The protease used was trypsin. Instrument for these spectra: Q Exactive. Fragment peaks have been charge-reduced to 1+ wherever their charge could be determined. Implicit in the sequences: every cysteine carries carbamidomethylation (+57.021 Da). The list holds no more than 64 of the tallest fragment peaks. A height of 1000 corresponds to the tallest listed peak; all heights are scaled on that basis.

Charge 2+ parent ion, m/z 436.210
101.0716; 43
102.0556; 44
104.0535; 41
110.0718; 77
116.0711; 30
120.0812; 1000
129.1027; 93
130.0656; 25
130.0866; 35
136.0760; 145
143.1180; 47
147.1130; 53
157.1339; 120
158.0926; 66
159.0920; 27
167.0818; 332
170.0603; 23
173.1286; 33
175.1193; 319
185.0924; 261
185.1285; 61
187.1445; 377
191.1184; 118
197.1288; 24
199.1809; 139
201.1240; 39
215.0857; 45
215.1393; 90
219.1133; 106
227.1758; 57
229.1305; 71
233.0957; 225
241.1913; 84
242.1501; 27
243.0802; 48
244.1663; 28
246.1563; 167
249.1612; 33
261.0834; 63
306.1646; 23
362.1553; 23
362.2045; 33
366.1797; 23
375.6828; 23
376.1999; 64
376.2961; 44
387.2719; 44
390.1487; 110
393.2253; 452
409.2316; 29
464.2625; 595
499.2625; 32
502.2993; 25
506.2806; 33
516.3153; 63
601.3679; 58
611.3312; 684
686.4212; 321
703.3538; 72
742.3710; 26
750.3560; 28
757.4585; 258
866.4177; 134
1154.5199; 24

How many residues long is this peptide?
A total of 7 residues.

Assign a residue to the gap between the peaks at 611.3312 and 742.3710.
The step is 131.0398; methionine (M) has residue mass 131.0405 and matches it.

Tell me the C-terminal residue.
The residue is arginine (R).

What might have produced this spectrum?
1. EMFAFAR - 99%

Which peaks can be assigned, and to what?
120.0812 = Imm-F, 611.3312 = y5, 464.2625 = y4, 393.2253 = y3, 175.1193 = y1, 233.0957 = a2, 246.1563 = y2, 191.1184 = int(FA-CO), 390.1487 = b3-H2O, 219.1133 = int(FA), 229.1305 = y2-NH3, 158.0926 = y1-NH3, 376.1999 = y3-NH3, 243.0802 = b2-H2O, 102.0556 = a1, 104.0535 = Imm-M, 742.3710 = y6, 366.1797 = int(FAF)

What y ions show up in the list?
y1, y2, y3, y4, y5 and y6.

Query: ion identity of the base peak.
The m/z 120.0812 peak is Imm-F, meaning the immonium ion of phenylalanine.

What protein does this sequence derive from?
Protease regulatory ATPase subunit 4 (Tb10.70.3930, Q38BP7), residues 227 to 233.